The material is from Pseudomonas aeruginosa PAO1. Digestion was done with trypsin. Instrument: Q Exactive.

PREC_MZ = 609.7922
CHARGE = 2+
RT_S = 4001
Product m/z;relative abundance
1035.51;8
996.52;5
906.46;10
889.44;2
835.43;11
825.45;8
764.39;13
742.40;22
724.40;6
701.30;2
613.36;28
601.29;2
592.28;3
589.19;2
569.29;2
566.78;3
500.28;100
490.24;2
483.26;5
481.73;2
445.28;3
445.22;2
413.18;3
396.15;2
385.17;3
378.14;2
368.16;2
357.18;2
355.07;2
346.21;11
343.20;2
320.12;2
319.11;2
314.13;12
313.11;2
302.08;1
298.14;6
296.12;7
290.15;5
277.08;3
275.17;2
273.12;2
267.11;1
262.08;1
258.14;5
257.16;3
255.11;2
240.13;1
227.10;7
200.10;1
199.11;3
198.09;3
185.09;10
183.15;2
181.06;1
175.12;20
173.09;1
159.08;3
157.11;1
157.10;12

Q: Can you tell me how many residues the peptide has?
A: It contains 11 residues.

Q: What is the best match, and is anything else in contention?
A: GTGNM(ox)ELPLDR
ID confidence: 99%

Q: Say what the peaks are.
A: 175.12: y1; 290.15: y2; 500.28: y4; 613.36: y5; 742.40: y6; 889.44: y7; 445.22: y7++; 159.08: b2; 157.11: y1-H2O; 273.12: y2-NH3; 483.26: y4-NH3; 724.40: y6-H2O; 825.45: y7-CH4SO; 198.09: b3-H2O; 313.11: b4-NH3; 413.18: b5-CH4SO; 589.19: b6-NH3; 701.30: b7-H2O; 262.08: NM(ox) internal; 277.08: M(ox)E internal; 319.11: GNM(ox) internal
Probable second peptide in the scan: SPEAAGFDVAQK, charge 2, m/z 610.30; its peaks: 185.09: b2; 275.17: y2; 314.13: b3; 346.21: y3; 385.17: b4; 445.28: y4; 764.39: y7; 835.43: y8; 906.46: y9; 1035.51: y10